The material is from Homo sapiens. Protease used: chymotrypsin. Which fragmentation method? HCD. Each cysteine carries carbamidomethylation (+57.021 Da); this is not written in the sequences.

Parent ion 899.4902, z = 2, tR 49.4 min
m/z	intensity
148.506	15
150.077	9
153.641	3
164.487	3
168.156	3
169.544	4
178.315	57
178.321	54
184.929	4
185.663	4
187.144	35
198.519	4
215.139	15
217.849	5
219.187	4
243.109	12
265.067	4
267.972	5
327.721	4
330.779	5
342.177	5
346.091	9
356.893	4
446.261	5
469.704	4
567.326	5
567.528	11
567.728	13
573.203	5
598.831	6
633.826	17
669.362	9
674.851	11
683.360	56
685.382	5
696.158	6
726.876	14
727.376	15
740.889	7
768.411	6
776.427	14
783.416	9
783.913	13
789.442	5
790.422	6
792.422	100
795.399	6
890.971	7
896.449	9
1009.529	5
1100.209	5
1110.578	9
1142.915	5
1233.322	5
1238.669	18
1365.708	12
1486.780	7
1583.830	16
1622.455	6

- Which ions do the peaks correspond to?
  {"y(4)": 446.261, "y(7) +TKN": 789.442, "y(13)": 1486.780, "y(14) +P": 1583.830, "y(14)++": 792.422, "b(2) +TL": 215.139, "b(8)": 896.449, "b(9) +L": 1009.529, "b(10) +T": 1110.578, "b(11) +K": 1238.669, "b(13)++ +NQ": 740.889, "b(14)++ +V": 790.422, "y(14)-H2O++": 783.416, "y(14)-NH3++": 783.913, "a(2)": 187.144, "p-NH3++": 890.971, "internal NQV": 342.177}

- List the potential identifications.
  TLPPSRDELTKNQVSL
Reliability: firm, 99%

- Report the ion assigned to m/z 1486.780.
  For m/z 1486.780, the assignment is y(13): the last 13 residues (PSRDELTKNQVSL), charge 1+.

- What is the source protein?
  Immunoglobulin gamma-1 heavy chain (P0DOX5), residues 352 to 367; it is shared, with other genes numbering 1.

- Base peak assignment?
  At m/z 792.422 the ion is y(14)++, which denotes the last 14 residues (PPSRDELTKNQVSL), charge 2+.